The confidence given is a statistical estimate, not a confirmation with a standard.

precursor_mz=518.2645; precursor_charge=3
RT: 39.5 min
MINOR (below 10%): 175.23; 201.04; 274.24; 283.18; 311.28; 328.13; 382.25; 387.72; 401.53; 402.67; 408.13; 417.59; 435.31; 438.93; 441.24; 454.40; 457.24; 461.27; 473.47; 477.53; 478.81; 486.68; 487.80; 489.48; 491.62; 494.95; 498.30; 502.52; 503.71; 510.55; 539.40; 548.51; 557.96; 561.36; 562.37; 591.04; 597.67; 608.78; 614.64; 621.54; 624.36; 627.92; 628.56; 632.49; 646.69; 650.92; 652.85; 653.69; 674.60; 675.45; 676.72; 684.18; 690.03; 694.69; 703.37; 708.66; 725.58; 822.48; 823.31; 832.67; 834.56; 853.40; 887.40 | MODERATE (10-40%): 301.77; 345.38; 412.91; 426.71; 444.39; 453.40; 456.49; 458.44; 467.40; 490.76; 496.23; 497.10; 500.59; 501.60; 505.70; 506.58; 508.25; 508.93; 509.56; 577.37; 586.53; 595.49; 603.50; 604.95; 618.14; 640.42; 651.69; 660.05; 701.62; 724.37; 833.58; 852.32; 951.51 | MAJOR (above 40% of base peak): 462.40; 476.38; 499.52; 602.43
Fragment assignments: {"602.43": "y6", "476.38": "b9^2", "660.05": "y13^2", "345.38": "y3", "458.44": "y4", "467.40": "b9-18^2", "496.23": "b5", "426.71": "b8^2", "603.50": "y6 M+1", "951.51": "b9", "586.53": "y12^2", "640.42": "b13^2", "604.95": "b12^2", "701.62": "y7", "301.77": "y6^2", "456.49": "y9-18^2", "408.13": "y8^2", "548.51": "b11^2", "274.24": "y2", "624.36": "b6", "175.23": "y1", "557.96": "y11^2", "690.03": "b14^2", "382.25": "b3"}
Proposed sequence: SM[+15.9949]M[+15.9949]GGKDLVSGLAVR (99%)
Elemental formula: C63H113N19O22S2 | Theoretical neutral mass: 1551.7749 Da | Precursor error: -2.1 ppm | Cleavages seen: 12 of 14 | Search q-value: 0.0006 | Observed mass: 1551.772 Da | Order not fixed by the main ion series: S1-M2, S10-G11

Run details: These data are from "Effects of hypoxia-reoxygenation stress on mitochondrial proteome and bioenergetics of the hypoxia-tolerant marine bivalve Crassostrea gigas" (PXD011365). Source species: Magallana gigas. Proteins were cut into peptides with trypsin. The peptide ions were fragmented by CID. Low-resolution MS/MS; allow 0.5 m/z on fragment masses.